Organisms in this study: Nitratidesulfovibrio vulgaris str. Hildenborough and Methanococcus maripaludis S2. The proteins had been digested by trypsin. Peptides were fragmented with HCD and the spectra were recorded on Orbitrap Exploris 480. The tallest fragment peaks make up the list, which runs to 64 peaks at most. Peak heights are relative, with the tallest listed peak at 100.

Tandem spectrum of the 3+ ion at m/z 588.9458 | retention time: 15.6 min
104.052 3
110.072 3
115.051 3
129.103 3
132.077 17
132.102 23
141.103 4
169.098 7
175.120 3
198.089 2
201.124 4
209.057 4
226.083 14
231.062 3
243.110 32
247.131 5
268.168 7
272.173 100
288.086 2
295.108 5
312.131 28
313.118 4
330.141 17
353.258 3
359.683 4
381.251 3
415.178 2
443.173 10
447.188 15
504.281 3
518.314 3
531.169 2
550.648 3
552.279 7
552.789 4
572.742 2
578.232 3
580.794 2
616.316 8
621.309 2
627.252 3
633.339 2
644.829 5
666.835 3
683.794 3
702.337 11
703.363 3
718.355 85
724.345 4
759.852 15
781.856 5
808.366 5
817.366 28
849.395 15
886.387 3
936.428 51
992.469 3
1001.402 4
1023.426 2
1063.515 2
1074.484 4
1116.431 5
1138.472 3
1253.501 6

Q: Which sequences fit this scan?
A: APVLHDGRGEAAGGDDDL (confidence 99%)

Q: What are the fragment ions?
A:
- 817.37: b17(2+)
- 132.10: y1
- 759.85: b16(2+)
- 702.34: b15(2+)
- 616.32: b13(2+)
- 268.17: b3
- 552.28: b11(2+)
- 169.10: b2
- 644.83: b14(2+)
- 247.13: y2
- 808.37: b17-18(2+)
- 141.10: a2
- 518.31: b5
- 110.07: imm(H)
- 353.26: a4
- 381.25: b4
- 683.79: y14-18(2+)
- 633.34: b6
- 288.09: GDD internal
Likely also present: NQSMPAYDPR (2+, m/z 589.77): y1 175.12, b2 243.11, y2 272.17, b3 330.14, y6 718.36, y7 849.40, y8 936.43